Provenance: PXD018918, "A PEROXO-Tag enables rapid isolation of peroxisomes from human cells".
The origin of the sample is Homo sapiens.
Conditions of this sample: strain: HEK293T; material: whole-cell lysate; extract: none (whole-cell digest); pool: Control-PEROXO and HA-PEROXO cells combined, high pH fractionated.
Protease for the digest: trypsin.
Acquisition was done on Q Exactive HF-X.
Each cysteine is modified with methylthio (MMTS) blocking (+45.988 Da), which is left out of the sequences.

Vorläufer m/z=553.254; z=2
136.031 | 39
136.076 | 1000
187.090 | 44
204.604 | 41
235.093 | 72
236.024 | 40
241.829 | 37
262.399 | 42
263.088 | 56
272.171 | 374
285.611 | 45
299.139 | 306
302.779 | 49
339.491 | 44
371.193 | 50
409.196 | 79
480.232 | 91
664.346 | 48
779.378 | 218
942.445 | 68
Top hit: YYDAIACLK
Confidence in the match: 90%
Mods: only the fixed ones; Formula: C50H76N10O14S2; Explained intensity: 72%; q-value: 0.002; From protein: AH receptor-interacting protein (AIP, O00170); Taxon: Homo sapiens; Measured neutral mass: 1104.493 Da; Order not fixed by the main ion series: A4-I5, C7-K9
Marked peaks: 409.196 y3; 480.232 y4; 664.346 y6; 779.378 y7; 942.445 y8; 299.139 a2; 235.093 int(CL-CO); 263.088 int(CL); 371.193 int(DAIA); 136.076 Y immonium